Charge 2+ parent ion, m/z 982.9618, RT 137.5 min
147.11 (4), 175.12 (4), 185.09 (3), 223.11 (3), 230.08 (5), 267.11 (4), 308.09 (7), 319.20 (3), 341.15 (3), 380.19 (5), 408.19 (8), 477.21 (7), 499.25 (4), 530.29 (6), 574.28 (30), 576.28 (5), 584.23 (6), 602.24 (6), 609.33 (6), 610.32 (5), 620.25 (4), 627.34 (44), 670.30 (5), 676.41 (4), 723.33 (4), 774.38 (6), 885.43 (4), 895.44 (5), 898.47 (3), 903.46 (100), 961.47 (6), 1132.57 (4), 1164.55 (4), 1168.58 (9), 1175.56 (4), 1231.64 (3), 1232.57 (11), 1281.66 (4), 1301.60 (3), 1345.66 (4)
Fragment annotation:
147.11: y1 +K
530.29: y5
627.34: y6 +P
774.38: y7 +M(ox)
1175.56: y10 +SWQ
1232.57: y11 +G
1345.66: y12 +L
620.25: b7
609.33: y6-H2O
610.32: y6-NH3
1168.58: y11-CH4SO
1281.66: y12-CH4SO
602.24: b7-H2O
380.19: int(PPAN)
Candidates, best first:
- SGSDTTALGSWQM(ox)PPANTK	very likely, 90%
Molecular formula: C82H129N23O31S | Precursor error: +7.4 ppm | Intensity explained: 33% | Bonds covered: 7 of 18 | Organism: Danio rerio | Precursor neutral mass: 1963.909 Da

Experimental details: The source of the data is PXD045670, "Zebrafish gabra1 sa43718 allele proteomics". The material is from Danio rerio. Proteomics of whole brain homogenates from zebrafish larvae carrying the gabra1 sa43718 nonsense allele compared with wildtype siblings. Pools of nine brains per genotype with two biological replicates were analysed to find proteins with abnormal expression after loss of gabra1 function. Conditions of this sample: material: whole brain homogenate. Peptides were generated by digestion with trypsin. Spectrometer: Q Exactive.